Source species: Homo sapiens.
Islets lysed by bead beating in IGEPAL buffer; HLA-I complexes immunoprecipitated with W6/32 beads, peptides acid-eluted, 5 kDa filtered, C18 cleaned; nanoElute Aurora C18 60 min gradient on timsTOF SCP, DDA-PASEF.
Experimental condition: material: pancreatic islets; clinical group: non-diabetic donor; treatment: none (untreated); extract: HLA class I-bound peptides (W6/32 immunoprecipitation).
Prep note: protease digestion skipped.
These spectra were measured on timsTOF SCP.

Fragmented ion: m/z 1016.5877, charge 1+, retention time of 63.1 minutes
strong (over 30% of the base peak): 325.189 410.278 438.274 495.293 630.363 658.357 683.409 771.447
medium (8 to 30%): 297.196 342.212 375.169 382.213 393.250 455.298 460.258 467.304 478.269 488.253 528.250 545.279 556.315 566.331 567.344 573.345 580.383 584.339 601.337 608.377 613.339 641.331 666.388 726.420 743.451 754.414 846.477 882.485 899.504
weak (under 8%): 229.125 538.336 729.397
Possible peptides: {"GLYPNLIQV": "99%"}
Molecular formula: C48H77N11O13; Theoretical neutral mass: 1015.5702 Da; Mass error: +10.0 ppm; Backbone bonds with an ion: 6 of 8; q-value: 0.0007; Protein: ATP-dependent RNA helicase DHX30 (DHX30, Q7L2E3); Position in protein: 1022-1030; Residues whose order the peaks leave open: G1-L2, P4-N5
Peak identities: internal PNL = 325.19, internal YPN = 375.17, internal PNLI = 438.27, y4-NH3 = 455.30, internal LYPN = 488.25, b5-NH3 = 528.25, b5 = 545.28, internal PNLIQ = 566.33, internal PNLIQ+i = 567.34, a6 = 630.36, b6-NH3 = 641.33, b6 = 658.36, y6-NH3 = 666.39, y6 = 683.41, a7 = 743.45, b7-NH3 = 754.41, b7 = 771.45, y7 = 846.48, b8-NH3 = 882.49, b8 = 899.50